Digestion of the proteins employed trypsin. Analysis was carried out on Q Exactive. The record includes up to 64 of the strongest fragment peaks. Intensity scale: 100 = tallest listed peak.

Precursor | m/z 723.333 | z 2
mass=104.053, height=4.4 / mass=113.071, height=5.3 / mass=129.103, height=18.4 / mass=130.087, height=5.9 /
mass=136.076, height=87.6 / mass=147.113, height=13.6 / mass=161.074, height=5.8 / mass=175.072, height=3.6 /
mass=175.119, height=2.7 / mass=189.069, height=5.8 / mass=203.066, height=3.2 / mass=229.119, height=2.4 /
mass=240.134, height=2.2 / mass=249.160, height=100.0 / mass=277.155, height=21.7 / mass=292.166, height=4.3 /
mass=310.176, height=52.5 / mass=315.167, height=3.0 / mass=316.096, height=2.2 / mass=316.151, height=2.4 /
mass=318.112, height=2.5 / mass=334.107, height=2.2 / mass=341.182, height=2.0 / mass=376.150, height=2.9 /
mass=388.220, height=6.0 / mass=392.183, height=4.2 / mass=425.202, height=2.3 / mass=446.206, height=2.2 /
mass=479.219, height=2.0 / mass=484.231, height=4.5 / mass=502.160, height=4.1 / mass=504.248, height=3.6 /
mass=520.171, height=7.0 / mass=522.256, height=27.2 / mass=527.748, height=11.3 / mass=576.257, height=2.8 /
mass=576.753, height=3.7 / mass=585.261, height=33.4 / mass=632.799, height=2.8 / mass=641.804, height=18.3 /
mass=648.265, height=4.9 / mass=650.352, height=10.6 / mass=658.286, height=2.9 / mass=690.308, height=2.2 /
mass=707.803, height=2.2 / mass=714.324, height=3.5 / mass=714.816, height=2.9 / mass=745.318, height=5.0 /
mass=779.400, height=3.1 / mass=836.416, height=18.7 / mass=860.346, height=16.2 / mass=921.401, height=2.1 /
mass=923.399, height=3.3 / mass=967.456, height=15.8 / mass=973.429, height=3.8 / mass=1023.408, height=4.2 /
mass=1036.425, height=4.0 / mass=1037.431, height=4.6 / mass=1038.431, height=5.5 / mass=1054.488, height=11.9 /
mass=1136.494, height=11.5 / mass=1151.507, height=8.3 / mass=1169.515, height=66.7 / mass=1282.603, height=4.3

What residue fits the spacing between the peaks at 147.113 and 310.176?
With a residue mass of 163.063, tyrosine (Y) matches the gap of 163.063.

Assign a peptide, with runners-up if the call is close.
{"YLN(deam)SMGEKPDYK": "99%"}

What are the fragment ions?
  147.113 y1 +K
  310.176 y2 +Y
  425.202 y3 +D
  522.256 y4 +P
  650.352 y5 +K
  779.400 y6 +E
  836.416 y7 +G
  967.456 y8 +M
  484.231 y8++
  1054.488 y9 +S
  527.748 y9++
  1169.515 y10 +N(deam)
  585.261 y10++
  1282.603 y11 +L
  641.804 y11++
  277.155 b2 +YL
  392.183 b3 +N(deam)
  479.219 b4 +S
  1136.494 b10
  129.103 y1-H2O
  130.087 y1-NH3
  292.166 y2-H2O
  504.248 y4-H2O
  1151.507 y10-H2O
  576.257 y10-H2O++
  576.753 y10-NH3++
  632.799 y11-H2O++
  249.160 a2
  714.324 p-H2O++
  714.816 p-NH3++
  161.074 int(MG-CO)
  175.072 int(N(deam)S-CO)
  189.069 int(MG)
  203.066 int(N(deam)S)
  229.119 int(LN(deam))
  315.167 int(GEK)
  316.096 int(N(deam)SM-H2O)
  316.151 int(LN(deam)S)
  318.112 int(MGE)
  334.107 int(N(deam)SM)
  341.182 int(KPD)
  376.150 int(PDY)
  446.206 int(MGEK)
  104.053 imm(M)
  136.076 imm(Y)

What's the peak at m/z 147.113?
m/z 147.113 is identified as y1, representing the last residue (K), charge 1+.